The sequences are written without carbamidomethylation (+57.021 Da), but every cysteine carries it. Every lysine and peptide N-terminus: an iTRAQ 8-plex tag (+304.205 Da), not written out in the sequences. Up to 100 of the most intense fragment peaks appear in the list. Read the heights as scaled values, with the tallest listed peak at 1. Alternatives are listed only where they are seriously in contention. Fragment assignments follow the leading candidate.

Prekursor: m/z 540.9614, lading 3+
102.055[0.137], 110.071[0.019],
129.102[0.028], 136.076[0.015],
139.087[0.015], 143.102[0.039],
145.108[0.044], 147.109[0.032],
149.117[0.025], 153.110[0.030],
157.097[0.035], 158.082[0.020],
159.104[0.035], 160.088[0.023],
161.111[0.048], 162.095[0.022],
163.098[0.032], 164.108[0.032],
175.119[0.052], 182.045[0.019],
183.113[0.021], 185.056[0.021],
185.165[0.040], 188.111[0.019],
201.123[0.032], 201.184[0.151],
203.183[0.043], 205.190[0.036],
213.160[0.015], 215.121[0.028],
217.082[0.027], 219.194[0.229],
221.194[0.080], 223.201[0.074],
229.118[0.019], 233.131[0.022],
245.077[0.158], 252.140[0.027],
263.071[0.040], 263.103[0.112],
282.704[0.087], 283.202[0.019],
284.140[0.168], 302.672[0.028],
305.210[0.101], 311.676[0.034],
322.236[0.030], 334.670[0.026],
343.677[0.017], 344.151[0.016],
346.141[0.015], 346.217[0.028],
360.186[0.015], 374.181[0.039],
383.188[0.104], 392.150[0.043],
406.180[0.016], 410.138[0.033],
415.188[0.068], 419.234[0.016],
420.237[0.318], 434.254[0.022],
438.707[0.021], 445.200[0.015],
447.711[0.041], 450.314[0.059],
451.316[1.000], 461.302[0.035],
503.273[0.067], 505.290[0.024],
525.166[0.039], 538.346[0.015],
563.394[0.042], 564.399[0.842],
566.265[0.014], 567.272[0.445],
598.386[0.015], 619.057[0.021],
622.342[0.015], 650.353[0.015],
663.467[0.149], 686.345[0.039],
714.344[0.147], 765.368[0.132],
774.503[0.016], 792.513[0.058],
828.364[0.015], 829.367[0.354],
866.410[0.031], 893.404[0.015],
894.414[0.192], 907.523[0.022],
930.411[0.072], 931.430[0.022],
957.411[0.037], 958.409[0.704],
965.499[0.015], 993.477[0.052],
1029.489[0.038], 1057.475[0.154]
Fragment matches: 102.06 imm. E, 185.17 int(VL-CO), 201.12 int(EV-CO), 213.16 int(VL), 217.08 int(DE-CO), 229.12 int(EV), 245.08 int(DE), 263.10 int(FD), 282.70 y2(2+), 305.21 tag ion, 410.14 int(M[+15.9949]FD), 420.24 b1, 451.32 y1, 503.27 b2-CH4SO, 564.40 y2, 567.27 b2, 663.47 y3, 686.35 a3, 714.34 b3, 765.37 b4-CH4SO, 774.50 y4-H2O, 792.51 y4, 829.37 b4, 894.41 b5-CH4SO, 930.41 a5, 958.41 b5, 993.48 b6-CH4SO, 1057.48 b6
Shortlist:
1) DM[+15.9949]FDEVLK - almost certain
Chemical formula: C58[13C]14H117N15[15N]2O22S | Theoretical neutral mass: 1619.8690 Da | Precursor mass error: -4.1 ppm | Cleavages seen: 7 of 7 | Source protein: Biotin carboxylase (ACC2, B7GEB5) | Protein positions: 1988-1995 | Order taken from the database: none

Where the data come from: Source species: Phaeodactylum tricornutum. Experimental condition: material: cells. Proteolysis was carried out with trypsin. Spectrometer: LTQ Orbitrap Velos.